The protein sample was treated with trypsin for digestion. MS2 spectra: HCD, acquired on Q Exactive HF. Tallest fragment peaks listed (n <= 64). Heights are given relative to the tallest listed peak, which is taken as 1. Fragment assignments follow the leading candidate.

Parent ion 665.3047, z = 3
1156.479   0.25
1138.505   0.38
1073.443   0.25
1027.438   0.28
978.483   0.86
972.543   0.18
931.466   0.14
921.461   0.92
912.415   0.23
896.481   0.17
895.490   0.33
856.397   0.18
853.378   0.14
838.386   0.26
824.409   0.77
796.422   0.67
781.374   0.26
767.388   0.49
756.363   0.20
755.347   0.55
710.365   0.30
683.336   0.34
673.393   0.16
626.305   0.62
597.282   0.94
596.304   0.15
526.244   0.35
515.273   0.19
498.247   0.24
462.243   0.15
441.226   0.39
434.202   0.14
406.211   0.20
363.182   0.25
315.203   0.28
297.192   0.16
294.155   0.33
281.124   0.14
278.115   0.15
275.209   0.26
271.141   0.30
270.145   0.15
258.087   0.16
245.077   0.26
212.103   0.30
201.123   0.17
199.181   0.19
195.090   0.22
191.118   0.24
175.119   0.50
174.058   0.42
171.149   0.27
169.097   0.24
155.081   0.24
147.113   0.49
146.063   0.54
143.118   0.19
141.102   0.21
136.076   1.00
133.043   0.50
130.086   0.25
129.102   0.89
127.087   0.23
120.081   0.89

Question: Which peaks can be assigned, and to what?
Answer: y1 at 175.119 | y3 at 363.182 | y4 at 526.244 | y5 at 597.282 | y6 at 710.365 | y7 at 767.388 | y8 at 824.409 | y9 at 921.461 | y10 at 978.483 | y11 at 1138.505 | b2 at 195.090 | b3 at 294.155 | b4 at 441.226 | b5 at 498.247 | b6 at 626.305 | b7 at 755.347 | b8 at 856.397 | b10 at 1073.443 | b8-H2O at 838.386 | internal GP-CO at 127.087 | internal GP at 155.081 | internal GPG at 212.103 | immonium F at 120.081 | immonium C(cam) at 133.043 | immonium Y at 136.076

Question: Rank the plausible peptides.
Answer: HGVFGQETC[+57.0215]GPGGIAYGMR [99%]